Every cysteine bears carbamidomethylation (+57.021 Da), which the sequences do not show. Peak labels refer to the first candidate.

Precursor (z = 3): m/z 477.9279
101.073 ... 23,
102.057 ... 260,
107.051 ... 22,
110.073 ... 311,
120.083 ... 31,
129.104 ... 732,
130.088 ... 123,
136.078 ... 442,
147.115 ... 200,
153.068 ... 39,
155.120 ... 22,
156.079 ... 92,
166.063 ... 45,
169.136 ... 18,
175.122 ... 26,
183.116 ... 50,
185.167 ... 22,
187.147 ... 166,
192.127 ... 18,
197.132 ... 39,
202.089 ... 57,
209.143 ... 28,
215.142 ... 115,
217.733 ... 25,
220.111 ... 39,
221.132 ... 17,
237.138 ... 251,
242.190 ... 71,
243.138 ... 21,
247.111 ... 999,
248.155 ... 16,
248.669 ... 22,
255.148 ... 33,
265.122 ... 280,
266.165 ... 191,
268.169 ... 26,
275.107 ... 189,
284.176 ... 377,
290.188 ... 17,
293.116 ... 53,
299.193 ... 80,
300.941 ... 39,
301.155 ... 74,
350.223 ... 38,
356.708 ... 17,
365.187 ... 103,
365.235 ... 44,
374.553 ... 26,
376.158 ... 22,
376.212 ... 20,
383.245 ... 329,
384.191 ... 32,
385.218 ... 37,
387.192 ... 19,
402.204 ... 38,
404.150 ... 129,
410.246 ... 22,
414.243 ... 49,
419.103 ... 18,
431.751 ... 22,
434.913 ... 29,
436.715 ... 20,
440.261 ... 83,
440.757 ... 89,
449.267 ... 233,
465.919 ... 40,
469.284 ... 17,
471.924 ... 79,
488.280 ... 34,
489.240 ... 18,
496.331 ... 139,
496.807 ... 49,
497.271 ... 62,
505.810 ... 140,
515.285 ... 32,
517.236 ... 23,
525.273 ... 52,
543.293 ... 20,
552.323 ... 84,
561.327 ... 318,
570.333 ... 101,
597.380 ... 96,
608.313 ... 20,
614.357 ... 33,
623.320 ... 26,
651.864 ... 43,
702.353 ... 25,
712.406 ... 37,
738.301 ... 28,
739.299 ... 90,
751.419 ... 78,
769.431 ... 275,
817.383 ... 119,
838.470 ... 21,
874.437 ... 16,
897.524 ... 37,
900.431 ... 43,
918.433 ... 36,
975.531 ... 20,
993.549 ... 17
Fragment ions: a1 102.057, Imm-H 110.073, y1-H2O 129.104, y1-NH3 130.088, Imm-Y 136.078, y1 147.115, internal-TL-CO 187.147, y3^2 192.127, internal-TL-H2O 197.132, internal-VH-CO 209.143, internal-TL 215.142, internal-VH 237.138, internal-LK 242.190, internal-EL 243.138, y4^2 248.669, a2 265.122, y2-H2O 266.165, b2-H2O 275.107, y2 284.176, y5-H2O^2 290.188, b2 293.116, y5^2 299.193, internal-KGD 301.155, internal-LVH 350.223, y6^2 356.708, y3-H2O 365.235, y7-H2O^2 376.212, y3 383.245, y7^2 385.218, internal-GDTL 387.192, internal-KGDT 402.204, b3-H2O 404.150, internal-LKGD 414.243, y11^3 434.913, y8-H2O^2 440.261, y8-NH3^2 440.757, y8^2 449.267, prec-H2O^3 471.924, y4 496.331, y9-H2O^2 496.807, y9^2 505.810, b4-H2O 517.236, b9^2 525.273, y10-H2O^2 561.327, y10^2 570.333, y5 597.380, y11^2 651.864, b6-H2O 702.353, y6 712.406, y7-H2O 751.419, y7 769.431, b7-H2O 817.383, y8 897.524, b8-H2O 918.433
Top hit: EYELKGDTLVHK, 0.99
PTMs: none
Formula: C64H102N16O21
Calculated monoisotopic mass: 1430.7405 Da
Precursor error: +14.9 ppm
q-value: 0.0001
Order not fixed by the main ion series: none

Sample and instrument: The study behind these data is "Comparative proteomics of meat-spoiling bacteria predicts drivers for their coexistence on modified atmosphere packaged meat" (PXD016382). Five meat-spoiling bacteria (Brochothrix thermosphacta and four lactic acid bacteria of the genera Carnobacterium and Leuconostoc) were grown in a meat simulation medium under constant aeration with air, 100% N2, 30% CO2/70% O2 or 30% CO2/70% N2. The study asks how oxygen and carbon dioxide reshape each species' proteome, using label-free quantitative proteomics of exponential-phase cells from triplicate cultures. Sample conditions: material: bacterial cells; medium: meat simulation medium; time: exponential growth phase. The sample was digested using trypsin. Acquired on Q Exactive HF-X with HCD.